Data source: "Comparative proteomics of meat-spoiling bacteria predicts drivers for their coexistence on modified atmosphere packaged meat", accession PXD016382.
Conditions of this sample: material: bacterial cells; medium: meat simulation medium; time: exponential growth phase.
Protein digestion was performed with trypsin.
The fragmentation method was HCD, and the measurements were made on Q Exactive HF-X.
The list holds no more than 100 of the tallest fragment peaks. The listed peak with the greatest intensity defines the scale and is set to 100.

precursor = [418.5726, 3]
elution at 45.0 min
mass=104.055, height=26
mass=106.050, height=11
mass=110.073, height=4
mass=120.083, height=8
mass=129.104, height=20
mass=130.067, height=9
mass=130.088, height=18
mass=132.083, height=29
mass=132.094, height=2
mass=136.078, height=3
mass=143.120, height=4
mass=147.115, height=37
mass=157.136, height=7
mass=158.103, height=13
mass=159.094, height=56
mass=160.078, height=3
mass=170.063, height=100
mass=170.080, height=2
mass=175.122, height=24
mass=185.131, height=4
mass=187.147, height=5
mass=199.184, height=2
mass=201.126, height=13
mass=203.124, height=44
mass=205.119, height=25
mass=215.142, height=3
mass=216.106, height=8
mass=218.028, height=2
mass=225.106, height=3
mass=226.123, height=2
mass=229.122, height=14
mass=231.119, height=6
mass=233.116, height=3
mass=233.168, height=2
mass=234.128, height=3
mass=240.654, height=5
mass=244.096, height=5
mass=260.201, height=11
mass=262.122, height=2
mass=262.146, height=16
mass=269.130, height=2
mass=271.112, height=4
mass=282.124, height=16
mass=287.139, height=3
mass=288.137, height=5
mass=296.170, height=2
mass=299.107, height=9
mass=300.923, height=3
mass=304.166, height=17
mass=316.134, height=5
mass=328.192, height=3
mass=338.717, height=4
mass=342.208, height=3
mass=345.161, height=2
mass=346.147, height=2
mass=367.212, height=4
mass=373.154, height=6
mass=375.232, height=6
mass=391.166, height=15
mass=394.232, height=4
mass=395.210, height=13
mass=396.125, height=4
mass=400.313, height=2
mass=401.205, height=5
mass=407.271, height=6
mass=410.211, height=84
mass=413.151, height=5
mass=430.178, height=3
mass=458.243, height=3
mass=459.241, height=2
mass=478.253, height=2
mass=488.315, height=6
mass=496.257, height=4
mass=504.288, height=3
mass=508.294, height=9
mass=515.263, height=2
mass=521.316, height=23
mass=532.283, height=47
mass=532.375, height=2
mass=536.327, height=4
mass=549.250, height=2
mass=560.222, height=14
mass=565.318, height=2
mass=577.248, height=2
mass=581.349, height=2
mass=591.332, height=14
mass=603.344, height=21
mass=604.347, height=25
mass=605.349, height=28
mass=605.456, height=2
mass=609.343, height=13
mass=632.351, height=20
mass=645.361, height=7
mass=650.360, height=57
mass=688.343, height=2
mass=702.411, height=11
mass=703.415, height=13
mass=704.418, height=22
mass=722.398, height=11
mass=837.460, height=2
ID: SGHILTLDIER
How sure: 90%
Modifications: none; Molecular formula: C54H92N16O18; Monoisotopic mass: 1252.6776 Da; Share of listed intensity explained: 17%; Precursor neutral mass: 1252.696 Da
What each peak is: 110.073 (imm. H) | 175.122 (y1) | 282.124 (b3) | 287.139 (y2-17) | 296.170 (b6-18^2+) | 304.166 (y2) | 367.212 (a4) | 395.210 (b4) | 508.294 (b5) | 532.283 (y4) | 581.349 (a6) | 591.332 (b6-18) | 609.343 (b6) | 645.361 (y5) | 704.418 (b7-18) | 837.460 (b8)
Probable co-eluting peptide: MVDLLDK/2 at m/z 417.23, with 147.115 (y1) | 231.119 (b2) | 262.146 (y2) | 346.147 (b3) | 375.232 (y3) | 488.315 (y4) | 603.344 (y5) | 702.411 (y6)